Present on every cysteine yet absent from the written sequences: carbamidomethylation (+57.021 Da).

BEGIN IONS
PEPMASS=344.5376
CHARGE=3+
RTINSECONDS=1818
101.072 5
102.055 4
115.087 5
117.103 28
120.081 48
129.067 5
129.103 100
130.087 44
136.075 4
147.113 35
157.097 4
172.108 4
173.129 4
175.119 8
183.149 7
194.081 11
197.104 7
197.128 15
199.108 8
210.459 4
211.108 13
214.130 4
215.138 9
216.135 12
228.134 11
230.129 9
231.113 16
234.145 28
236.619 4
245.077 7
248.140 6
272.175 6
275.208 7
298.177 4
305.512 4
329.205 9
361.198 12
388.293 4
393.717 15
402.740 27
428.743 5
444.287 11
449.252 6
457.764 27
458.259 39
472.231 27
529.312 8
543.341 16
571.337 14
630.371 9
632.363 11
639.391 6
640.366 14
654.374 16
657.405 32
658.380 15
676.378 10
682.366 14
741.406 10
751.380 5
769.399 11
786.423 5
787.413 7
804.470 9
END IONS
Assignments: {"101.072": "immonium Q", "120.081": "immonium F", "129.103": "y1-H2O+", "130.087": "y1-NH3+", "147.113": "y1+", "211.108": "b2-NH3+", "214.130": "y4-NH3++", "216.135": "y2-H2O+", "228.134": "b2+", "234.145": "y2+", "298.177": "internal PLS", "329.205": "y6++", "361.198": "internal FGR", "402.740": "y7++", "444.287": "y4+", "457.764": "y8-H2O++", "458.259": "y8-NH3++", "639.391": "y6-H2O+", "657.405": "y6+", "804.470": "y7+"}
ID: VQFGRPLSK, probability 0.99
PTMs: none
Chemical formula: C47H78N14O12
Bond coverage: 5 of 8
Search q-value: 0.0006
Organism: Clostridioides difficile
Precursor neutral mass: 1030.591 Da

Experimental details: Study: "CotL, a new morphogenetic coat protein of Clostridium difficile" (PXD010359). The sample comes from Clostridioides difficile 630. Sample details: strain: 630; material: spores; extract: total spore proteins, urea 8 M. Protein digestion was performed with trypsin. Instrument = Q Exactive HF; fragmentation = HCD.